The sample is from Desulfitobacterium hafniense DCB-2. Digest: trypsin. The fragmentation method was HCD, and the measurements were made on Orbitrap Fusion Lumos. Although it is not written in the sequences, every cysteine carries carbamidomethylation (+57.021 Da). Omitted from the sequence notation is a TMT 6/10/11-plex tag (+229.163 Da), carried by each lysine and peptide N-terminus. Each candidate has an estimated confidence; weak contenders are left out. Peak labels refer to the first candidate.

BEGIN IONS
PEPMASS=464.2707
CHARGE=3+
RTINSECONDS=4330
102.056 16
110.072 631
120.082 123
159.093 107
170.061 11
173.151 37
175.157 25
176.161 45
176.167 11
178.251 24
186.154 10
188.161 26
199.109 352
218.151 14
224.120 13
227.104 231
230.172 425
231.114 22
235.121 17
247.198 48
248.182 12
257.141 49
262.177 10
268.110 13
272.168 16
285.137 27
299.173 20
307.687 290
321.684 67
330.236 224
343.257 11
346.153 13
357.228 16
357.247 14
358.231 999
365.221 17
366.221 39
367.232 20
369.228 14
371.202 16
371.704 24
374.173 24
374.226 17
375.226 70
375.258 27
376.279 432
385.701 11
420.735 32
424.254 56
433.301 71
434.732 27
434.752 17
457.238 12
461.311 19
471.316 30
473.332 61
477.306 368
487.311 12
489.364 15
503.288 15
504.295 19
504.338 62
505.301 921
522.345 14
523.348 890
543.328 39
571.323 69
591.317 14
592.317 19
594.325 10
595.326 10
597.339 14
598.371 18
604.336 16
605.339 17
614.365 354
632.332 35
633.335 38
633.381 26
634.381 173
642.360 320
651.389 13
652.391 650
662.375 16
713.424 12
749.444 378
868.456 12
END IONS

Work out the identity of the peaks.
376.28 (y1), 523.35 (y2), 262.18 (y2++), 652.39 (y3), 749.44 (y4), 375.23 (y4++), 358.23 (b1), 505.30 (b2), 642.36 (b3), 321.68 (b3++), 868.46 (b5), 434.73 (b5++), 634.38 (y3-H2O), 366.22 (y4-H2O++), 434.75 (y5-H2O++), 330.24 (a1), 477.31 (a2), 614.37 (a3), 199.11 (internal-PE-CO), 227.10 (internal-PE), 235.12 (internal-HP), 257.14 (internal-FH-CO), 285.14 (internal-FH), 374.17 (internal-PEF), 102.06 (immonium E), 110.07 (immonium H), 120.08 (immonium F), 230.17 (tag ion)

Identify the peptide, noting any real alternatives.
QFHPEFK - 0.98

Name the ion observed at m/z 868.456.
m/z 868.456 = b5; the first 5 residues (QFHPE), charge 1+.

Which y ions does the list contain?
y1, y2, y3 and y4.

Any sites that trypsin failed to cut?
None present.